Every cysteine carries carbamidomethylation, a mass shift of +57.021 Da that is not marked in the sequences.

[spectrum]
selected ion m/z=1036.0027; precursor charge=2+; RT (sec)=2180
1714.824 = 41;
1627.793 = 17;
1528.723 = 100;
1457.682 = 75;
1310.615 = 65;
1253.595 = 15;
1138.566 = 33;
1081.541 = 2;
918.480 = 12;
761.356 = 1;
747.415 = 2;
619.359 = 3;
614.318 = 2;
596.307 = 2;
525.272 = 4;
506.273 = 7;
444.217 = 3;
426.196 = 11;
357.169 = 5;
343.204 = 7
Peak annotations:
506.273 y4
619.359 y5
747.415 y6
918.480 y8
1081.541 y9
1138.566 y10
1253.595 y11
1310.615 y12
1457.682 y13
1528.723 y14
1627.793 y15
1714.824 y16
614.318 b6
426.196 b4-H2O
525.272 b5-H2O
596.307 b6-H2O
Top hit: DQISVAFGDGYGNQIYAPR, 99%
Mods: none
Theoretical neutral mass: 2069.9807 Da
Mass error: +4.9 ppm
Backbone bonds with an ion: 12 of 18
Measured neutral mass: 2069.991 Da
Order not fixed by the main ion series: D1-I3, G12-N13, Y16-R19

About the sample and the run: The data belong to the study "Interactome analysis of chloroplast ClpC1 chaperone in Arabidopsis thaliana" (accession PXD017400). Sampled organism(s): Arabidopsis thaliana. Recorded for this sample: material: rosette leaf, StrepTactin affinity eluate. Protein cleavage by trypsin. Data acquired on Q Exactive.